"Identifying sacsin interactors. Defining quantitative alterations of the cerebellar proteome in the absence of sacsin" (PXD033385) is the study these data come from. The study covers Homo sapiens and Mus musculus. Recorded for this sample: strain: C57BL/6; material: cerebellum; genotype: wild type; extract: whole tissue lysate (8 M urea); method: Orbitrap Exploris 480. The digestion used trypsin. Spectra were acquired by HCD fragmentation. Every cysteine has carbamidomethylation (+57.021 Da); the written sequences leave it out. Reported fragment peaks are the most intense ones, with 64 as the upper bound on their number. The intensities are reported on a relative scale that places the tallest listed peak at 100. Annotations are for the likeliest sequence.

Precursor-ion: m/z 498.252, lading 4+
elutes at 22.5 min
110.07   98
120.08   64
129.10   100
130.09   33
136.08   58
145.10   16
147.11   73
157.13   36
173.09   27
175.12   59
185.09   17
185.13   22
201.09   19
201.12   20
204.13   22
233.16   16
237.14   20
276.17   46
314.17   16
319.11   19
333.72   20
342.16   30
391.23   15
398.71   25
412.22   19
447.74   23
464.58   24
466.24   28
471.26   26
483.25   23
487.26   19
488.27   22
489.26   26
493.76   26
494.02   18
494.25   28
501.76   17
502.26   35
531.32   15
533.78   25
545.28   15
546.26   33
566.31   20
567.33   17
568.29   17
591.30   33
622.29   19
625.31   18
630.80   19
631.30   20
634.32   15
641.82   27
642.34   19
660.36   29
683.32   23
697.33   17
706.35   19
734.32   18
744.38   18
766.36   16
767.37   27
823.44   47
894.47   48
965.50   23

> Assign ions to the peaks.
147.11 [y1], 531.32 [y4], 660.36 [y5], 823.44 [y6], 412.22 [y6^2+], 894.47 [y7], 447.74 [y7^2+], 965.50 [y8], 483.25 [y8^2+], 533.78 [y9^2+], 591.30 [y10^2+], 641.82 [y11^2+], 706.35 [y12^2+], 466.24 [b4], 129.10 [y1-H2O], 130.09 [y1-NH3], 697.33 [y12-H2O^2+], 314.17 [EAI internal], 110.07 [imm(H)], 136.08 [imm(Y)]

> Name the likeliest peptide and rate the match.
KHEAIETDTAAYEERVK 99%

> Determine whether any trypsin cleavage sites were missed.
The count is 2, after K1 and R15.

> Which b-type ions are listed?
b4.